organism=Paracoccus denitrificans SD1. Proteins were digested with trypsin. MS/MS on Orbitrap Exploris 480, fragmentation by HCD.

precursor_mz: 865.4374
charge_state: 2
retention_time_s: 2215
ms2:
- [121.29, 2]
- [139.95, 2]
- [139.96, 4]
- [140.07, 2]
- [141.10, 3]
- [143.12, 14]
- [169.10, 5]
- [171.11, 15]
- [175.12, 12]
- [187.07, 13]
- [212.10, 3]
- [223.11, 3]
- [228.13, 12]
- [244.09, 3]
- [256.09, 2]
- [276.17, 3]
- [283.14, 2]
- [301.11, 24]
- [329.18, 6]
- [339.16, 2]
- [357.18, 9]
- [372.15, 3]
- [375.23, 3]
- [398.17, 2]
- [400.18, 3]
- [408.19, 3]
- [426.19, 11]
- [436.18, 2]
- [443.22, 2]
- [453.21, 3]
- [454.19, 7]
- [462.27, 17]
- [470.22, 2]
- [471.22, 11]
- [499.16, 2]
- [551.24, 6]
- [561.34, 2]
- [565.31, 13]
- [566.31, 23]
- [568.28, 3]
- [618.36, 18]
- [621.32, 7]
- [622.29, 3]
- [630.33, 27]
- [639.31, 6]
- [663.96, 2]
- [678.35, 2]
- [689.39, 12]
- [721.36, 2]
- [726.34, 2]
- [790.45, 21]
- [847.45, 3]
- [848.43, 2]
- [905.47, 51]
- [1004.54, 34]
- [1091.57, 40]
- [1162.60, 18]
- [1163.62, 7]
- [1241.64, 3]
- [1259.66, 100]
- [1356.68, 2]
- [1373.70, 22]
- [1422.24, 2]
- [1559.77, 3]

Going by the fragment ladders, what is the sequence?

At charge 2+, a precursor m/z of 865.4374 gives a neutral mass of 1728.860 Da.

Starting from water plus a proton (19.018), the y series reads from the C-terminus:
y1 175.12: +156.10 = R
y2 276.17: +101.05 = T
y3 375.23: +99.06 = V
y4 462.27: +87.04 = S
y5 561.34: +99.07 = V
y6 618.36: +57.02 = G
y7 689.39: +71.03 = A
y8 790.45: +101.06 = T
y9 905.47: +115.02 = D
y10 1004.54: +99.07 = V
y11 1091.57: +87.03 = S
y12 1162.60: +71.03 = A
y13 1259.66: +97.06 = P
y14 1373.70: +114.04 = N
y ion 1559.77: +186.07 = a mass that would fit W, or A + D, or E + G
Beyond the last y ion, up to the whole peptide (MH+): 170.10 = a mass that would fit A + V, or G + L/I

Starting from a proton (1.007), the b series reads from the N-terminus:
b2 171.11: +170.10 = a mass that would fit A + V, or G + L/I
b3 228.13: +57.02 = G
b4 357.18: +129.05 = E
b5 471.22: +114.04 = N
b6 568.28: +97.06 = P
b7 639.31: +71.03 = A
b8 726.34: +87.03 = S

That gives [170.10]GENPASVDTAGVSVTR; these steps do not settle the rest.

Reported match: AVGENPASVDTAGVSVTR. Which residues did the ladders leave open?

Gap 170.10 -> AV (170.106)
Total: 1728.864 Da calculated, 1728.860 Da from the precursor.

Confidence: 99%
Matched peaks: {"PA-CO internal": 141.10, "a2": 143.12, "PA internal": 169.10, "b2": 171.11, "y1": 175.12, "GE internal": 187.07, "NP internal": 212.10, "b3": 228.13, "EN internal": 244.09, "y2": 276.17, "NPA internal": 283.14, "GEN internal": 301.11, "a4": 329.18, "b4-H2O": 339.16, "b4": 357.18, "y3": 375.23, "GENP internal": 398.17, "VGEN internal": 400.18, "a5": 443.22, "b5-H2O": 453.21, "b5-NH3": 454.19, "y4": 462.27, "b5": 471.22, "b6-NH3": 551.24, "y5": 561.34, "b6": 568.28, "y6": 618.36, "y13-H2O 2+": 621.32, "b7-NH3": 622.29, "y13 2+": 630.33, "b7": 639.31, "y14-H2O 2+": 678.35, "y7": 689.39, "b8": 726.34, "y8": 790.45, "y9": 905.47, "y10": 1004.54, "y11": 1091.57, "y12": 1162.60, "y13-H2O": 1241.64, "y13": 1259.66, "y14-NH3": 1356.68, "y14": 1373.70, "y16": 1559.77}